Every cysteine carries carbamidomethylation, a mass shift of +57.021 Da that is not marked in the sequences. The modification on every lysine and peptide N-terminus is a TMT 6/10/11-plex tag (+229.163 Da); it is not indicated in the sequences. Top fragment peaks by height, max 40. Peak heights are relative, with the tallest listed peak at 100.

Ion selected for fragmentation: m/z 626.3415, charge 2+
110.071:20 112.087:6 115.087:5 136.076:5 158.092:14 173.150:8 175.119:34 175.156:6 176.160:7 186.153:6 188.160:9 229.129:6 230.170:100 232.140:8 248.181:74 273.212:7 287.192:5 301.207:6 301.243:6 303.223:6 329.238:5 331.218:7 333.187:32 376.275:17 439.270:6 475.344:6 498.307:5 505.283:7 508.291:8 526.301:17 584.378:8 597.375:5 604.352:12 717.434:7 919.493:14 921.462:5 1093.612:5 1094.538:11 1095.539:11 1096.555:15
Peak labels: y1 (175.119) | y3 (333.187) | y9 (921.462) | b1 (331.218) | b3 (505.283) | b4 (604.352) | b5 (717.434) | b7 (919.493) | y1-17 (158.092) | y2-17 (229.129) | a1 (303.223) | imm(R-17) (112.087) | intact tag (230.170)
Potential peptides:
- TSSVLSDSAR, probability 99%
Modifications: only the fixed ones; Elemental formula: C48[13C]4H91N14[15N]O20; Calculated mass: 1250.6669 Da; Backbone bonds with an ion: 6 of 9; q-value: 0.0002; Protein's organism: Oreochromis niloticus; Measured neutral mass: 1250.668 Da; Stretches of unproven order: S6-D7, S8-A9

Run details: The sample is from Oreochromis niloticus niloticus. The sample: fraction: 10. Digestion enzyme: trypsin. The instrument in this experiment was Q Exactive; ions were fragmented by HCD.